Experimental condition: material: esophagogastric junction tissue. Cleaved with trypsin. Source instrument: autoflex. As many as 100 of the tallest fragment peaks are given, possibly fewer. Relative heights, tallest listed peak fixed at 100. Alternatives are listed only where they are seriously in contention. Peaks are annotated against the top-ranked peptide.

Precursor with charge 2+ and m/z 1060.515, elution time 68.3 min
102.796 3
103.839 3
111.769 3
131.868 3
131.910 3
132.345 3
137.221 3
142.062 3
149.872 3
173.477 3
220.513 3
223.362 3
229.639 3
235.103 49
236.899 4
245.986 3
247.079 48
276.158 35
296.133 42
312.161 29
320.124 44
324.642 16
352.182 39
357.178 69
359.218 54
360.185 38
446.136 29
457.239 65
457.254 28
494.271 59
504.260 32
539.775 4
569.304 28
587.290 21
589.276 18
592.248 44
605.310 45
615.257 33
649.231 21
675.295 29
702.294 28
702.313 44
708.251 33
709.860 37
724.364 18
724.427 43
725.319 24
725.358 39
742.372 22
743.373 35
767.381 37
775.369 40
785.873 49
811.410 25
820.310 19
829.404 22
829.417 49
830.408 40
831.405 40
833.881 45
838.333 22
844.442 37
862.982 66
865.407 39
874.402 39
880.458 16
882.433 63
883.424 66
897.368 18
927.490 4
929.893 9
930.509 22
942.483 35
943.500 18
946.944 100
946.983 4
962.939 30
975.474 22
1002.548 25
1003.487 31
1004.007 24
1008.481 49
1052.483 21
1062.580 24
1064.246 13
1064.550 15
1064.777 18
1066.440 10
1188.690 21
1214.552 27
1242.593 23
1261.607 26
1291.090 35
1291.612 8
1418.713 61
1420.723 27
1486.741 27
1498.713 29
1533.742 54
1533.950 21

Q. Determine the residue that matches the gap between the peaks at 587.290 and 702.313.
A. The interval measures 115.023 and matches asparagine (N) with deamidation, residue mass 115.027.

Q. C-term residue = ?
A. Lysine (K)

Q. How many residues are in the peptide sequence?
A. 18 residues long.

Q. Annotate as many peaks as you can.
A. {"276.158": "y2 +EK", "504.260": "y4 +VE", "605.310": "y5 +T", "742.372": "y6 +H", "829.404": "y7 +S", "942.483": "y8 +L", "1418.713": "y12", "709.860": "y12(2+)", "1533.742": "y13 +N[Deamidated]", "767.381": "y13(2+)", "882.433": "y15(2+) +VM", "946.944": "y16(2+) +E", "1003.487": "y17(2+) +I", "357.178": "b3 +NIE", "587.290": "b5 +VM", "702.313": "b6 +N[Deamidated]", "1291.612": "b11", "724.364": "y6-H2O", "725.358": "y6-NH3", "811.410": "y7-H2O", "1498.713": "b13-NH3"}

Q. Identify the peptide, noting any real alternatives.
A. NIEVMN[Deamidated]SFELLSHTVEEK
Reliability: 99%

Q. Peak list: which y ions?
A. y2, y4, y5, y6, y7, y8, y12, y13, y15, y16 and y17.